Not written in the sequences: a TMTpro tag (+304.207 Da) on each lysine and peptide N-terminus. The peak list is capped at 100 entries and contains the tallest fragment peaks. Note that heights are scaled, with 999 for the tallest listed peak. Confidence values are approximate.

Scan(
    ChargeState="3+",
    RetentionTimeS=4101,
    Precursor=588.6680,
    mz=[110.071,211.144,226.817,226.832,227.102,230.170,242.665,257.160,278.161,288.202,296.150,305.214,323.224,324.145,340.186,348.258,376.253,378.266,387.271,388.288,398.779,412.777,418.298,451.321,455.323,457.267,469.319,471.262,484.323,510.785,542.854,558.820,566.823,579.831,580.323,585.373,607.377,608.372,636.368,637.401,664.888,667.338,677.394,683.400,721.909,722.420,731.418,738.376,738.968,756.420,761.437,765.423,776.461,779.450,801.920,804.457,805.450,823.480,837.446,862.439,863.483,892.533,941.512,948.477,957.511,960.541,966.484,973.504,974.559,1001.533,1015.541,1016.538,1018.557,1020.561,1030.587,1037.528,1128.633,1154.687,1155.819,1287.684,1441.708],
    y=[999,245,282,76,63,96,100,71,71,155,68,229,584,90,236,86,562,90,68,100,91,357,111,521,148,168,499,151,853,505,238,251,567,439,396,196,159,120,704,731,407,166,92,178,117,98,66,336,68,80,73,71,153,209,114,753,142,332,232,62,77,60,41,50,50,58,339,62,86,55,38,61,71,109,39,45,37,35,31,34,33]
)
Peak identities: H immonium = 110.071, b5 = 804.457, y2 = 637.401, b3 = 636.368, b1 = 376.253, y1 = 451.321, y3 = 823.480, tag ion = 305.214, a5 = 776.461, b6^2 = 471.262, a3 = 608.372, a1 = 348.258, y4 = 960.541, b6 = 941.512, y6 = 1128.633
Proposed peptide: APYPAHWWK (0.99)
Modifications: only the fixed ones; Elemental formula: C75[13C]14H124N16[15N]4O17; Monoisotopic mass: 1762.9804 Da; Mass error: +1.0 ppm; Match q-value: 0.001; Neutral mass: 1762.982 Da; Residues whose order the peaks leave open: P2-Y3, P4-A5

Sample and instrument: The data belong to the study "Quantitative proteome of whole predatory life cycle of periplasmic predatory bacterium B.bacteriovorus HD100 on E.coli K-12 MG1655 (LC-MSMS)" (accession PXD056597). Sample source (organism): Bdellovibrio bacteriovorus HD100. Sample conditions: strain: HD100 and K-12 MG1655; material: cell pellet; genotype: wild type; medium: Ca/HEPES buffer. Protease for the digest: trypsin. The mass spectrometer used for acquisition was Orbitrap Fusion Lumos.